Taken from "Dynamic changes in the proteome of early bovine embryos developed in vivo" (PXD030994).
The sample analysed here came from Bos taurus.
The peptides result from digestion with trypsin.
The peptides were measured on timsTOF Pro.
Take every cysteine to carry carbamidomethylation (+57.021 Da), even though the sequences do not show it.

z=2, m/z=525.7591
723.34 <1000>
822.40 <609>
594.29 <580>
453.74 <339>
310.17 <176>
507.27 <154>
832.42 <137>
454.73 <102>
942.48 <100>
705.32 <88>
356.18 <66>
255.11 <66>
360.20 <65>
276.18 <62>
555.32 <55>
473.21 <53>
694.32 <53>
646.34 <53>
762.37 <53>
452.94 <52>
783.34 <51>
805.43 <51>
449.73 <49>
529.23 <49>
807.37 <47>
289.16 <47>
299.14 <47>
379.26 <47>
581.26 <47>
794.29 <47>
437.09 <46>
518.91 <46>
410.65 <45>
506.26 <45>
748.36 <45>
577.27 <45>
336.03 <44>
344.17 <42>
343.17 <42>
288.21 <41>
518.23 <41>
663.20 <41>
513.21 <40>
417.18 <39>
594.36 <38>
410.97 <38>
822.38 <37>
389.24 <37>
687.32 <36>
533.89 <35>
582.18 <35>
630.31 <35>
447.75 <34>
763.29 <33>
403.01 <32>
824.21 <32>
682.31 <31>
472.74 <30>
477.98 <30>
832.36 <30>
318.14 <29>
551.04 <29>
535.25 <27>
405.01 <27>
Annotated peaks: 289.16 -> y2 +NR, 360.20 -> y3 +A, 507.27 -> y4 +F, 594.29 -> y5 +S, 723.34 -> y6 +E, 822.40 -> y7 +V, 762.37 -> b7, 343.17 -> y3-NH3, 577.27 -> y5-NH3, 705.32 -> y6-H2O, 310.17 -> b3-H2O
Best hit: EVVESFANR
Match confidence: 90%
Modified residues: none | Precursor mass error: -10.0 ppm | Share of listed intensity explained: 51% | Backbone bonds with an ion: 6 of 8 | Protein match: E3 SUMO-protein ligase RanBP2 (RANBP2, A0A3Q1LLS4) | Protein positions: 453-461 | Taxon: Bos taurus | Residues whose order the peaks leave open: E1-V2, N8-R9